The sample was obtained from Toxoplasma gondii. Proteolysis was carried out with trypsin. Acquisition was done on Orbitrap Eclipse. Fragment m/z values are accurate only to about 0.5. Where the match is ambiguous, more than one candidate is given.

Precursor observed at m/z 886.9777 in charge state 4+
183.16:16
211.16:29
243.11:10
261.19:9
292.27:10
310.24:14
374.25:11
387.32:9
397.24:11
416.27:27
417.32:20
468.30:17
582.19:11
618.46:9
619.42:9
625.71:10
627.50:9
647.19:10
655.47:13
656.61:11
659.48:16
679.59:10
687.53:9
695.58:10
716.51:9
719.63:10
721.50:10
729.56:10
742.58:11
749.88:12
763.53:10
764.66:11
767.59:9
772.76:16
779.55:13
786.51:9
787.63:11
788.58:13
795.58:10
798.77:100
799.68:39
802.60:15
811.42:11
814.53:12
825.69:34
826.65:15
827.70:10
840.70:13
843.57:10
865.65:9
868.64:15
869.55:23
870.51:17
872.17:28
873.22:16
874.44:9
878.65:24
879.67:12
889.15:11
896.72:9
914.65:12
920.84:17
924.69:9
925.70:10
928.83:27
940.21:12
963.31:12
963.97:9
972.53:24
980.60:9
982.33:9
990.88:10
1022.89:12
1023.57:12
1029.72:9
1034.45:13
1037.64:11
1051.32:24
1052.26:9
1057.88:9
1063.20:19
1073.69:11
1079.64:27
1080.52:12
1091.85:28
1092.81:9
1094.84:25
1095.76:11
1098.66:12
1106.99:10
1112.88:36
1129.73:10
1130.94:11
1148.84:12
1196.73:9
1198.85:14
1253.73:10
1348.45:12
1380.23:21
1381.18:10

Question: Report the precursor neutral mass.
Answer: 3543.882 Da; that is (m/z − 1.00728) times 4.

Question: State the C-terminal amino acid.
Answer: Arginine (R)

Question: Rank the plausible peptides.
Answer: PLVSVYKPEDGTASGTSLM(+15.99)PSVFLSPLRPDLVR
Confidence: very high, 99%

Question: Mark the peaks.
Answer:
| m/z | ion |
|---|---|
| 798.77 | y14^2 |
| 211.16 | b2 |
| 928.83 | y16^2 |
| 1094.84 | y20^2 |
| 1051.32 | y19^2 |
| 183.16 | a2 |
| 659.48 | b6 |
| 868.64 | y7 |
| 310.24 | b3 |
| 1022.89 | y18^2 |
| 787.63 | b7 or y22^3 |
| 397.24 | b4 |
| 679.59 | b13^2 |
| 387.32 | y3 |

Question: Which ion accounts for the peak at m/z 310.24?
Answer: You are looking at b3 at m/z 310.24, which corresponds to the first 3 residues (PLV), charge 1+.

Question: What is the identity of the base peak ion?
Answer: m/z 798.77 is identified as y14^2, representing the last 14 residues (PSVFLSPLRPDLVR), charge 2+.

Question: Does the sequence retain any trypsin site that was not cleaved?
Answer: The peptide contains none.